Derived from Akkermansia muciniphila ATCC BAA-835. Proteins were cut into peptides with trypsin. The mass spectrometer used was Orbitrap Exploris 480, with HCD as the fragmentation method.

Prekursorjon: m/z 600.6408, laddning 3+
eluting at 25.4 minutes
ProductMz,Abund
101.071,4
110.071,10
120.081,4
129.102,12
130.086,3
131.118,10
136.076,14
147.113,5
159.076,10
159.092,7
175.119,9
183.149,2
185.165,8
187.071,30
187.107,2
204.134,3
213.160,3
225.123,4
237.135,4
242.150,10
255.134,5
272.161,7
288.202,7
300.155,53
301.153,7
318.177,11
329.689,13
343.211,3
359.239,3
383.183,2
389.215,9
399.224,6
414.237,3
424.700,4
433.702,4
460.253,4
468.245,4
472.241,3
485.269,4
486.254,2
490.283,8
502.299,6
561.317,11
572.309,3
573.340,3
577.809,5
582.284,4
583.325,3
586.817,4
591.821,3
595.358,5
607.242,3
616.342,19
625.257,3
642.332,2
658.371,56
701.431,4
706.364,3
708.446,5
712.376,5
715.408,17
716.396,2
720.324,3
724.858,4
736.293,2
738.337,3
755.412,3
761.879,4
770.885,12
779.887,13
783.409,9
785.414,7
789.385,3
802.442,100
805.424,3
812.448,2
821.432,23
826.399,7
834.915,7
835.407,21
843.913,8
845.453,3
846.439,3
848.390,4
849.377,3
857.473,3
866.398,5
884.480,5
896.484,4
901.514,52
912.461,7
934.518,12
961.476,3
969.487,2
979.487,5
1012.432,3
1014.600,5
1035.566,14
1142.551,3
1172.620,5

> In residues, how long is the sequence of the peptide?
Peptide length = 15 residues.

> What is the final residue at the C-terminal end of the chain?
The residue is arginine (R).

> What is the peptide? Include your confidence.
{"IQEQEHTLYPAMIAR": "firm"}

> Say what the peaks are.
175.119: y1 | 359.239: y3 | 490.283: y4 | 561.317: y5 | 658.371: y6 | 329.689: y6 2+ | 821.432: y7 | 934.518: y8 | 1035.566: y9 | 1172.620: y10 | 586.817: y10 2+ | 779.887: y13 2+ | 843.913: y14 2+ | 242.150: b2 | 383.183: b6 2+ | 866.398: b7 | 433.702: b7 2+ | 979.487: b8 | 1142.551: b9 | 577.809: y10-H2O 2+ | 642.332: y11-H2O 2+ | 706.364: y12-H2O 2+ | 770.885: y13-H2O 2+ | 834.915: y14-H2O 2+ | 835.407: y14-NH3 2+ | 225.123: b2-NH3 | 848.390: b7-H2O | 849.377: b7-NH3 | 424.700: b7-H2O 2+ | 961.476: b8-H2O | 101.071: immonium Q | 110.071: immonium H | 136.076: immonium Y
Likely co-fragmented peptide: DALVSVNLANGK, charge 2, m/z 600.83; its peaks: 147.113: y1 | 187.071: b2 | 204.134: y2 | 300.155: b3 | 318.177: y3 | 389.215: y4 | 399.224: b4 | 486.254: b5 | 502.299: y5 | 616.342: y6 | 715.408: y7 | 802.442: y8 | 812.448: b8 | 901.514: y9 | 1014.600: y10